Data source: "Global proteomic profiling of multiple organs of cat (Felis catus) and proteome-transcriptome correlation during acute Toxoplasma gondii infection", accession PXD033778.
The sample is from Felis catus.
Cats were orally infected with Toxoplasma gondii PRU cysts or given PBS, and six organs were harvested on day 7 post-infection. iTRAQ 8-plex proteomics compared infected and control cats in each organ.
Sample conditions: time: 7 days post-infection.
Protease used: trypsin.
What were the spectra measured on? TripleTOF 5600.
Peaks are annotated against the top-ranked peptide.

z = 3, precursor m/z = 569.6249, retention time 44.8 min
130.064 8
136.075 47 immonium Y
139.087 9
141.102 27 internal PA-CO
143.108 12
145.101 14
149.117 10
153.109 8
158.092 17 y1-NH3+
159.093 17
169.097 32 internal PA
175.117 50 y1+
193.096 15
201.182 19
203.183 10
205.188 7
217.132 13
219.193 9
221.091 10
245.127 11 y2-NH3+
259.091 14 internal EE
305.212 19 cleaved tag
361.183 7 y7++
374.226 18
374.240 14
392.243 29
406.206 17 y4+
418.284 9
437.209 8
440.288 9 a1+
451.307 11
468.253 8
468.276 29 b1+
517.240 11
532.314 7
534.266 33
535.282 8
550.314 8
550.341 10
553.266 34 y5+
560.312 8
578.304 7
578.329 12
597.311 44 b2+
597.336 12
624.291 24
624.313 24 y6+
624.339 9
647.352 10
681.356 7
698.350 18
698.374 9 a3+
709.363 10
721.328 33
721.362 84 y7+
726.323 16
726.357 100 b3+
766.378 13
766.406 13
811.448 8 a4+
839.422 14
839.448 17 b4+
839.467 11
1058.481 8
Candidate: (itraq8)-YEELFPAFSGSR
Certainty: firm, 99%
Chemical formula: C72[13C]7H115N18[15N]O23
Share of listed intensity explained: 52%
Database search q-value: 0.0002
From protein: NSF attachment protein alpha (NAPA, A0ABI8AB29)
Protein positions: 238-249
Precursor neutral mass: 1705.853 Da
Stretches of unproven order: S9-S11